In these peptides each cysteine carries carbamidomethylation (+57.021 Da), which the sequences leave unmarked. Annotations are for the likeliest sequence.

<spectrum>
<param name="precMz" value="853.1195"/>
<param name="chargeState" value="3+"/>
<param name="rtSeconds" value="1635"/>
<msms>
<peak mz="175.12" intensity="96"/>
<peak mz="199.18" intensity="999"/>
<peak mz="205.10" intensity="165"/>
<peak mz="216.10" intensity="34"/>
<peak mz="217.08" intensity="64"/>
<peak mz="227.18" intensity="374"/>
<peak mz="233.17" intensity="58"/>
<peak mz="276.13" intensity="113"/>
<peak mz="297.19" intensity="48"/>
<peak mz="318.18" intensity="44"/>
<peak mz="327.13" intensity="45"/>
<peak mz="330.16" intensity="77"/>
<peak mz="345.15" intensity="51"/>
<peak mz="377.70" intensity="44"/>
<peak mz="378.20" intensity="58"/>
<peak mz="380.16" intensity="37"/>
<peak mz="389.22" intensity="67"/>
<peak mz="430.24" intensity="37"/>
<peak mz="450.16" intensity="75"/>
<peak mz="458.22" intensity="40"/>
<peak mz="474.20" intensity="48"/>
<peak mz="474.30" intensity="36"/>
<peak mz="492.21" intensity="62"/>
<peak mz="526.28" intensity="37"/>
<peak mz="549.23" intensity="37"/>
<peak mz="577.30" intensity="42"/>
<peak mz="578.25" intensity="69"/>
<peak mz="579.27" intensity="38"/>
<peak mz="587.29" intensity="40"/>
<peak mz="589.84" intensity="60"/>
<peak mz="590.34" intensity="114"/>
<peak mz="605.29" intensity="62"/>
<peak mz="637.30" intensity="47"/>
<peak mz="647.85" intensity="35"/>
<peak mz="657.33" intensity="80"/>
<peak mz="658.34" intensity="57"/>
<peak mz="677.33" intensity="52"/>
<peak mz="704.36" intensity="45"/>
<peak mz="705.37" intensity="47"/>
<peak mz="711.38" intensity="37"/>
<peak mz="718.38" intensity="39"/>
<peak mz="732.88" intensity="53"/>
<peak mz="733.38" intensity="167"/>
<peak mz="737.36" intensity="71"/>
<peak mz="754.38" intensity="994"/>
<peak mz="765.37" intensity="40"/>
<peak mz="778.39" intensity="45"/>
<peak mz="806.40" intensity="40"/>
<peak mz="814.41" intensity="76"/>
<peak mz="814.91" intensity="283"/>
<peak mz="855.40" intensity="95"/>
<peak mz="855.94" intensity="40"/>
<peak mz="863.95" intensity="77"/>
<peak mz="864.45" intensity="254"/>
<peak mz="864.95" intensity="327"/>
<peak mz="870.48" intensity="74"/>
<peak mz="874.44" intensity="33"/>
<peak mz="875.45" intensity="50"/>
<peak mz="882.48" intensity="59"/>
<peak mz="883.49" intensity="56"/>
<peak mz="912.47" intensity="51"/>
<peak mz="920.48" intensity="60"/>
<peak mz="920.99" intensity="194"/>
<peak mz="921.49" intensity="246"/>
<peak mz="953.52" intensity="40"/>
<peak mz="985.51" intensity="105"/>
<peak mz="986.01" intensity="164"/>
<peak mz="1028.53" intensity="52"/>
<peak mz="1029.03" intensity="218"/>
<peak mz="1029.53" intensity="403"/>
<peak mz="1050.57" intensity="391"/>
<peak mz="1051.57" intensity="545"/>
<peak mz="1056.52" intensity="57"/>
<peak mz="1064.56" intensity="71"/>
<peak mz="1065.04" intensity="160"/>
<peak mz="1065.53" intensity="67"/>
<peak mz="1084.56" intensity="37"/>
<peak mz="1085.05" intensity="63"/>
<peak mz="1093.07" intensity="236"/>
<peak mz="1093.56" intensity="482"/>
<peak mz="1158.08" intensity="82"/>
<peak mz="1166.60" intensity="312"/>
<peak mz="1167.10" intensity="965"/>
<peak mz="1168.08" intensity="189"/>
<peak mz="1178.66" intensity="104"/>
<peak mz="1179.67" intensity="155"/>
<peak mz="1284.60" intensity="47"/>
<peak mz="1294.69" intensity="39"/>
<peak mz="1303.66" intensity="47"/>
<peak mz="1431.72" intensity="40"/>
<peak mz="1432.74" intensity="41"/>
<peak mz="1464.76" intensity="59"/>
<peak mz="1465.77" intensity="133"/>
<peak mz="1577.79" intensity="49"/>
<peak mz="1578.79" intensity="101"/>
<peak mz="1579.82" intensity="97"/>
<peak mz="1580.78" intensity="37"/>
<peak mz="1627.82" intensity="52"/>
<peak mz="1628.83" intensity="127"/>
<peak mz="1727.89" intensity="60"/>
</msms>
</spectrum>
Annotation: 175.12: y1 | 199.18: a2 | 216.10: int(GAS) | 227.18: b2 | 276.13: int(FGA) | 297.19: int(KPA) | 318.18: int(IFG) | 330.16: int(SEI) | 377.70: y6^2 | 389.22: int(IFGA) | 450.16: int(YGND) | 589.84: y10^2 | 657.33: y5 | 704.36: y12^2 | 718.38: b7 | 732.88: y13^2 | 737.36: y6-NH3 | 754.38: y6 | 814.41: y14^2 | 863.95: y15^2 | 882.48: y7 | 920.48: y16^2 | 953.52: y8 | 1028.53: y18^2 | 1050.57: y9 | 1178.66: y10 | 1464.76: y13 | 1627.82: y14
Proposed sequence: LIFGASEIVYGNDKPAKPPQQER (very strong)
Elemental formula: C115H181N31O35; Intensity explained: 33%; Backbone bonds with an ion: 14 of 22; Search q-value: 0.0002; Source protein: Acrosin (ACR, M3XRX2); Residues: 102-124; Observed mass: 2556.337 Da

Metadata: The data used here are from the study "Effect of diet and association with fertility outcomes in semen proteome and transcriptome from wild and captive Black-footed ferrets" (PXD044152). Sample: Mustela nigripes. Recorded for this sample: material: semen (pooled by diet group); method: C18 nanoLC 60 min, Orbitrap Exploris 480, data-dependent acquisition. Peptides were generated by digestion with trypsin.